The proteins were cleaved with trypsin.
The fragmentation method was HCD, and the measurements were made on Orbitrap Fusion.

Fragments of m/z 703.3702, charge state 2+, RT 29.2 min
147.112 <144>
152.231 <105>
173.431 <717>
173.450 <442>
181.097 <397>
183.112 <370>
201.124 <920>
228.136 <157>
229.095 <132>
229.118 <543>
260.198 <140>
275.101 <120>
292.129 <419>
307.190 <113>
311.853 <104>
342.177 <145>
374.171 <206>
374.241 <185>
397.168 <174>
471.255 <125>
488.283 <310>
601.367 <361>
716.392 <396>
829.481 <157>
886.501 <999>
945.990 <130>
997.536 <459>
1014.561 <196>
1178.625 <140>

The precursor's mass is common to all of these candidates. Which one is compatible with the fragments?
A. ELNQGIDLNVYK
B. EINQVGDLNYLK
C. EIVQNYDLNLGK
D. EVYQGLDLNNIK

Result: D, EVYQGLDLNNIK. Matched ions (b and y): 1 for A, 2 for B, 1 for C and 10 for D.

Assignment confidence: firm
Peaks accounted for:
y1+	147.112
a2+	201.124
internal LN	228.136
internal NN	229.095
b2+	229.118
y2+	260.198
internal YQ	292.129
internal LNN	342.177
b3-H2O+	374.171
y3+	374.241
y4-NH3+	471.255
y4+	488.283
y5+	601.367
y6+	716.392
y7+	829.481
y8+	886.501
y9-NH3+	997.536
y9+	1014.561